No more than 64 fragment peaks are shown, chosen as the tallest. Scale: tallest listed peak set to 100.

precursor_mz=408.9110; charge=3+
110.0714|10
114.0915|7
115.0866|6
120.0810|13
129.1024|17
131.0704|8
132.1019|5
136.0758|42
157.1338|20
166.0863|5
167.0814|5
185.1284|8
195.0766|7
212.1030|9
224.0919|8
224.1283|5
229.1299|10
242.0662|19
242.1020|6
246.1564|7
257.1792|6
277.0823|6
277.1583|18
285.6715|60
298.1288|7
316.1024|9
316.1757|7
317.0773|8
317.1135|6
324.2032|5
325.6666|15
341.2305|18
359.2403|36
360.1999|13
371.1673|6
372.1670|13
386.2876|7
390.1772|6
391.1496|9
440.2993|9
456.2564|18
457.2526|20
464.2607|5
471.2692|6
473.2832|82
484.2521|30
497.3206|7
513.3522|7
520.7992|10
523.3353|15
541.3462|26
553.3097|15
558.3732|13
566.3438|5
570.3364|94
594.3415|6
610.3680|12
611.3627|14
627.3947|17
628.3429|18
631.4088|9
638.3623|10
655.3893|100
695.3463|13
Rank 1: AIRVTNPNARL
Conf.: 0.99
Also possible: -
Molecular formula: C52H93N19O15
Theoretical neutral mass: 1223.7099 Da
Explained intensity: 58%
Backbone bonds with an ion: 8 of 10
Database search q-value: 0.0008
Precursor neutral mass: 1223.711 Da
Fragment matches: 114.0915 (y1-H2O) | 132.1019 (y1) | 157.1338 (a2) | 185.1284 (b2) | 212.1030 (internal-NP) | 277.1583 (y5-NH3²⁺) | 285.6715 (y5²⁺) | 324.2032 (b3-NH3) | 341.2305 (b3) | 359.2403 (y3) | 440.2993 (b4) | 456.2564 (y4-NH3) | 471.2692 (internal-RVTN) | 473.2832 (y4) | 513.3522 (a5) | 520.7992 (y9²⁺) | 523.3353 (b5-H2O) | 541.3462 (b5) | 553.3097 (y5-NH3) | 570.3364 (y5) | 627.3947 (a6) | 638.3623 (b6-NH3) | 655.3893 (b6)

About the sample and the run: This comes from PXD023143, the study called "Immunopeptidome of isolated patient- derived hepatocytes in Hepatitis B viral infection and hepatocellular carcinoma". Origin (species): Homo sapiens. Sample details: extract: HLA-I bound peptides (immunoprecipitation). Digestion: none; peptides measured without protease treatment. Spectra were acquired by HCD fragmentation; the instrument was Orbitrap Fusion Lumos.